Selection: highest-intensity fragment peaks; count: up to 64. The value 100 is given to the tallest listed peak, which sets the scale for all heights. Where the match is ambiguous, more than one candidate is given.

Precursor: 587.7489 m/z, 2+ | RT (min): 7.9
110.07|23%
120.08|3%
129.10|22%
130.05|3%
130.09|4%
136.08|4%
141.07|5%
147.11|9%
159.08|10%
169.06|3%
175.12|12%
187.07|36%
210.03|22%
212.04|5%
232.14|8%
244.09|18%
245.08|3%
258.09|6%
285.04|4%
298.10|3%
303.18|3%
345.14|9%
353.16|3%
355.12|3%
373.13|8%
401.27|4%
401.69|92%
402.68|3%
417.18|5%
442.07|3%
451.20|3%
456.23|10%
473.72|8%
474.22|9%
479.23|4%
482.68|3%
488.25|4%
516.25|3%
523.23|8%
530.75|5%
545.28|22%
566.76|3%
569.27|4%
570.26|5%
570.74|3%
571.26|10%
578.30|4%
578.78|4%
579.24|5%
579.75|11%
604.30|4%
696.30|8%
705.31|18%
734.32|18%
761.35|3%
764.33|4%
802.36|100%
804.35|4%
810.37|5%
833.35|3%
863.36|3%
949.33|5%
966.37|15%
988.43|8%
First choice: GEGEPC[Carbamidomethyl]GGGAAGR - near certain, 99%
Mods: carbamidomethylation on C6
Share of listed intensity explained: 55%
Cleavages seen: 9 of 12
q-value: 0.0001
From protein: Insulin-like growth factor-binding protein 7 (Igfbp7, Q61581)
Location: 65-77
Precursor neutral mass: 1173.483 Da
Stretches of unproven order: G1-E2, G8-A10
Identified fragments: 802.36 is y9 | 401.69 is y9^2 | 187.07 is b2 | 545.28 is y7 | 705.31 is y8 | 244.09 is b3 | 175.12 is y1 | 159.08 is a2 | 345.14 is a4 | 232.14 is y2 | 373.13 is b4 | 988.43 is y11 | 258.09 is internal PC[Carbamidomethyl] | 488.25 is y6 | 303.18 is y3 | 355.12 is b4-18 | 353.16 is y8^2 | 169.06 is b2-18

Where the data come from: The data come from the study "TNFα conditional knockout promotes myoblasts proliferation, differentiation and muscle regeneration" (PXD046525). The sample was prepared from Mus musculus. Sample details: material: primary myoblasts; genotype: floxed control (Tnf flox); time: 2 days differentiation; extract: cytoplasmic protein fraction. Protein digestion was performed with trypsin. Spectra from Orbitrap Exploris 480, fragmentation method HCD.